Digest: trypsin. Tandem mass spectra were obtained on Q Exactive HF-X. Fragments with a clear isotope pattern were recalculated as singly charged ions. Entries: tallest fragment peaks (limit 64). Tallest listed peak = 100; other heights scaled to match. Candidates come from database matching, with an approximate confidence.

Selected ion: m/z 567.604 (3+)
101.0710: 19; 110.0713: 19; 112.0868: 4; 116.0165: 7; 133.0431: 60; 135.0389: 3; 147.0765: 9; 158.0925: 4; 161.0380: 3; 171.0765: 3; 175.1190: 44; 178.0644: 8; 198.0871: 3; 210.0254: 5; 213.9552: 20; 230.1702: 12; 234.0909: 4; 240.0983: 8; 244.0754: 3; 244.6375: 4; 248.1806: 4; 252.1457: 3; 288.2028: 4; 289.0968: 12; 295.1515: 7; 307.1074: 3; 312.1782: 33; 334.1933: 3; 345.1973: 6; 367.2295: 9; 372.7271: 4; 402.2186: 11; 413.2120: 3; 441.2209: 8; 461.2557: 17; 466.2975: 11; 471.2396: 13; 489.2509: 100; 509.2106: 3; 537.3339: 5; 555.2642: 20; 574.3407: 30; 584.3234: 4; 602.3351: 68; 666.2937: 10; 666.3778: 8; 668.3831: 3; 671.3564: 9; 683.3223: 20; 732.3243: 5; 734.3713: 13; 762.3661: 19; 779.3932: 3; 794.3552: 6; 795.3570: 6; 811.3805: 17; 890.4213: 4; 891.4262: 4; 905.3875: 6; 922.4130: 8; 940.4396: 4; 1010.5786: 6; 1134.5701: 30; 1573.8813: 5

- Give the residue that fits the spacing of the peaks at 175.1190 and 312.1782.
  The spacing comes out at 137.0592. That corresponds to histidine (H), residue mass 137.0589.

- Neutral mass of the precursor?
  Multiplying (m/z − 1.00728) by 3 gives a neutral mass of 1699.790 Da.

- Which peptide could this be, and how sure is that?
  (tmt)-DGSLC(cam)QQQNEHR
Probability correct: 99%

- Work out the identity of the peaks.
  175.1190 (y1) | 312.1782 (y2) | 441.2209 (y3) | 555.2642 (y4) | 683.3223 (y5) | 811.3805 (y6) | 345.1973 (b1) | 402.2186 (b2) | 489.2509 (b3) | 602.3351 (b4) | 762.3661 (b5) | 890.4213 (b6) | 158.0925 (y1-NH3) | 295.1515 (y2-NH3) | 666.2937 (y5-NH3) | 794.3552 (y6-NH3) | 922.4130 (y7-NH3) | 471.2396 (b3-H2O) | 584.3234 (b4-H2O) | 461.2557 (a3) | 574.3407 (a4) | 734.3713 (a5) | 289.0968 (C(cam)Q internal) | 509.2106 (QNEH internal) | 101.0710 (imm Q) | 110.0713 (imm H) | 112.0868 (imm R-NH3) | 133.0431 (imm C(cam)) | 230.1702 (cleaved tag) | 795.3570 (y6-NH3 isotope) | 891.4262 (b6 isotope)

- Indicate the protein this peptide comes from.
  Mitogen-activated protein kinase kinase kinase kinase 3 (MAP4K3, Q8IVH8), residues 505 to 516.

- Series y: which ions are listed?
  y1, y2, y3, y4, y5 and y6.

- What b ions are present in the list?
  b1, b2, b3, b4, b5 and b6.

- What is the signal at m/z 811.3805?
  m/z 811.3805 is due to y6, that is, the last 6 residues (QQNEHR), charge 1+.